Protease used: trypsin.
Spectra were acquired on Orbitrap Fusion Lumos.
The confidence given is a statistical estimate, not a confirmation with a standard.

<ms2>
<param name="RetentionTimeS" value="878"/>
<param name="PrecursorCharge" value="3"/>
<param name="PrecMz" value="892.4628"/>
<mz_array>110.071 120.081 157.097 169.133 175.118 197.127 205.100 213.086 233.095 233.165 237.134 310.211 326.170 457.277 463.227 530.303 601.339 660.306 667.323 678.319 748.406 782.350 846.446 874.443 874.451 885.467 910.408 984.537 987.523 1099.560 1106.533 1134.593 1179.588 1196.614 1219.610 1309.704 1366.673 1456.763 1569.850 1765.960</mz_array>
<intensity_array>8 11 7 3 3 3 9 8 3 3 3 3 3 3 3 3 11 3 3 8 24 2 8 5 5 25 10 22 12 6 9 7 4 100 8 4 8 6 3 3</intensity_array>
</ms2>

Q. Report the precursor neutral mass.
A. 2674.367 Da; that is (m/z − 1.00728) times 3.

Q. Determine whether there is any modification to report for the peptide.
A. Modifications to report: none.

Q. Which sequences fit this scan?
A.
- TMPDLHSQPVLFIPDVHFANLQR - 0.99

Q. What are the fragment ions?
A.
175.118  y1
530.303  y4
601.339  y5
748.406  y6
885.467  y7
984.537  y8
1099.560  y9
1196.614  y10
1309.704  y11
1456.763  y12
1569.850  y13
1765.960  y15
233.095  b2
782.350  b7
910.408  b8
1106.533  b10
1219.610  b11
1366.673  b12
1179.588  y10-NH3
205.100  a2
169.133  int. PV-CO
197.127  int. PV
213.086  int. PD
237.134  int. VH
310.211  int. PVL
326.170  int. PDL
457.277  int. PVLF
463.227  int. PDLH
678.319  int. PDLHSQ
110.071  immonium H
120.081  immonium F

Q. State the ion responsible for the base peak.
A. m/z: 1196.614 | Ion: y10 | Description: the last 10 residues (PDVHFANLQR), charge 1+

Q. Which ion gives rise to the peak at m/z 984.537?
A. m/z 984.537 is identified as y8, representing the last 8 residues (VHFANLQR), charge 1+.